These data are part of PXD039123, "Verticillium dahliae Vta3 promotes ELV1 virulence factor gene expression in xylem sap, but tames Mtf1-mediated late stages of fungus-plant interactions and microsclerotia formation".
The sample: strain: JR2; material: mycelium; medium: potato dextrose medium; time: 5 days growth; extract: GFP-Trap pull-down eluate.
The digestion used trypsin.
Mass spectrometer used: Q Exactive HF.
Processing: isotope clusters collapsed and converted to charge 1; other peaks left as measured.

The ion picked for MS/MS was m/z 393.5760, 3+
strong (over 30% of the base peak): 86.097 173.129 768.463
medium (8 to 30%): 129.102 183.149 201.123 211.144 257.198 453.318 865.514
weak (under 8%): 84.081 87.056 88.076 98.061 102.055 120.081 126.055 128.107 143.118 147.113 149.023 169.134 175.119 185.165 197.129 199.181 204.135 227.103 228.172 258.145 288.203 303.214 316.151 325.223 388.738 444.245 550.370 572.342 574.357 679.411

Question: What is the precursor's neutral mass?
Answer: 1177.706 Da, i.e. (m/z − 1.00728) × 3.

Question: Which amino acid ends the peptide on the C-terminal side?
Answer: A, alanine.

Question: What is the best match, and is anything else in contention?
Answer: SLLPPVKKPEA
Estimated confidence: 99%

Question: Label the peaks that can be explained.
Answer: 84.081 = immonium K-NH3; 86.097 = immonium L/I; 102.055 = immonium E; 169.134 = int PV-CO; 173.129 = a2; 183.149 = int LP-CO; 197.129 = int PV; 201.123 = b2; 211.144 = int LP; 227.103 = int PE; 228.172 = int VK; 257.198 = int KK; 316.151 = y3; 325.223 = int PVK; 444.245 = y4; 453.318 = int PVKK; 550.370 = int PPVKK; 572.342 = y5; 679.411 = int PVKKPE; 768.463 = y7; 865.514 = y8

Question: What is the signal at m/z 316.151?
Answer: At m/z 316.151: y3, corresponding to the last 3 residues (PEA), charge 1+.